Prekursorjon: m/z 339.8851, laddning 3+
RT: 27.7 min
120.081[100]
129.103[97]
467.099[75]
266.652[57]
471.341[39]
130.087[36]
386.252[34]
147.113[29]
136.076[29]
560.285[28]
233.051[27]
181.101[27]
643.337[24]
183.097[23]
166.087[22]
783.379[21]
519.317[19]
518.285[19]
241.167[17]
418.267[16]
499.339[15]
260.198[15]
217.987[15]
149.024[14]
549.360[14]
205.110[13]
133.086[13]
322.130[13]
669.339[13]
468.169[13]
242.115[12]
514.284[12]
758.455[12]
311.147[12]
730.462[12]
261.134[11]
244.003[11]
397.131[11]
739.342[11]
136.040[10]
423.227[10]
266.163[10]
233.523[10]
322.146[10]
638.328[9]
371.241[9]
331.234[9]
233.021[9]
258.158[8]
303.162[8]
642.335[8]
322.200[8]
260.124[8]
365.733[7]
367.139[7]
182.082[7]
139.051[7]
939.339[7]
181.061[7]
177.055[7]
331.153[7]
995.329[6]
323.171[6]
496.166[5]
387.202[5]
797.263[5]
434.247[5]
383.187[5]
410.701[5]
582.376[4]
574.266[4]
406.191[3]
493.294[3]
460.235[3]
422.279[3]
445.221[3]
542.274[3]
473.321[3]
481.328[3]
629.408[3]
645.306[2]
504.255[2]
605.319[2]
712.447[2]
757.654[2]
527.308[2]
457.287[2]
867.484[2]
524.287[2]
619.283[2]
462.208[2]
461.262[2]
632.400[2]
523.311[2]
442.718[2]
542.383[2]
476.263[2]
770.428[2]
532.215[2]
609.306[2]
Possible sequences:
1. RTKLTSALK | confident, 99%
Chemical formula: C44H84N14O13 | Calculated mass: 1016.6342 Da | Share of listed intensity explained: 29% | Bond coverage: 7 of 8 | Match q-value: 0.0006 | Source protein: Interferon-induced protein with tetratricopeptide repeats 5 (IFIT5, Q13325) | Residues: 413-421 | Protein's organism: Homo sapiens | Measured neutral mass: 1016.633 Da
Marked peaks: 129.103 = y(1)-H2O; 130.087 = y(1)-NH3; 147.113 = y(1); 241.167 = b(4)-H2O++; 258.158 = b(2); 260.198 = y(2); 331.234 = y(3); 386.252 = b(3); 418.267 = y(4); 471.341 = a(4); 481.328 = b(4)-H2O; 499.339 = b(4); 519.317 = y(5); 582.376 = b(5)-H2O; 632.400 = y(6); 730.462 = a(7); 758.455 = b(7)

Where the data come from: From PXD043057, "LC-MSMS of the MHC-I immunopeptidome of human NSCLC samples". The material is from Homo sapiens. Protease treatment was omitted before the peptides were measured. Note that the instrument was orbitrap.